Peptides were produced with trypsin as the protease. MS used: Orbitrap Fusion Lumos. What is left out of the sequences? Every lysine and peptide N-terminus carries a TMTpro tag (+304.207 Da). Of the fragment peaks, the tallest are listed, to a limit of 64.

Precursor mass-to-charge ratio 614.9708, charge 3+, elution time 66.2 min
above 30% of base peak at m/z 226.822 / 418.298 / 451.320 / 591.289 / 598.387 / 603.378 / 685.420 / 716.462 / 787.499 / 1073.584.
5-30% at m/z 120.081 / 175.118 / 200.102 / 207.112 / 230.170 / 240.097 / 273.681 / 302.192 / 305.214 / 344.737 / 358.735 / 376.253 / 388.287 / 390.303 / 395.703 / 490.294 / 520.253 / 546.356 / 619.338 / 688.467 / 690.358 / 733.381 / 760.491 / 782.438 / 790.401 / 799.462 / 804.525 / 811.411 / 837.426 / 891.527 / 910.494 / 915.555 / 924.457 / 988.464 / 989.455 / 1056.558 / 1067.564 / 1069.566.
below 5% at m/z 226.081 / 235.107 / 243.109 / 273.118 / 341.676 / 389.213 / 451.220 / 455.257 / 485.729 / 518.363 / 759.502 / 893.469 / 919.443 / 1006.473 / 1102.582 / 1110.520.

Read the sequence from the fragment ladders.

Given a precursor m/z of 614.9708 and a charge of 3+, the neutral mass equals 1841.891 Da.

y series, read from the C-terminus, starting from water plus a proton (19.018):
y1 175.118: +156.100 = R
y3 389.213: +214.095 = a mass that would fit D + V
y4 520.253: +131.040 = M
y5 591.289: +71.036 = A
y6 690.358: +99.069 = V
y7 837.426: +147.068 = F
y8 924.457: +87.031 = S
y(n) 1110.520: +186.063 = a mass that would fit W, or A + D, or E + G
What is left from the last y ion to MH+: 732.38 = a gap (residues unknown)

b series (read from the N-terminus; start 1.007, a proton):
b1 376.253: +375.246 = A with the terminal +304.21
b2 490.294: +114.041 = N
b3 619.338: +129.044 = E
b4 733.381: +114.043 = N
b5 790.401: +57.020 = G
b6 919.443: +129.042 = E
b7 1006.473: +87.030 = S

That gives ANENGESFVAM[214.095]R; these steps do not settle the rest.

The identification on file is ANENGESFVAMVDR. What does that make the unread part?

- VD: calculated 214.095, observed 214.095
Whole peptide: calculated 1841.890 Da, measured 1841.891.

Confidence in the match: high
Explained peaks:
175.118  y1
389.213  y3
520.253  y4
591.289  y5
690.358  y6
837.426  y7
924.457  y8
1110.520  y10
376.253  b1
490.294  b2
619.338  b3
733.381  b4
790.401  b5
919.443  b6
1006.473  b7
273.118  y2-NH3
988.464  b7-H2O
989.455  b7-NH3
120.081  imm F
305.214  intact tag
Probable second peptide in the scan: LQGIAQQNSFK, charge 3, m/z 614.70; its peaks: y1 451.320, b2 546.356, y2 598.387, b3 603.378, y3 685.420, b4 716.462, b5 787.499, y4 799.462, b6 915.555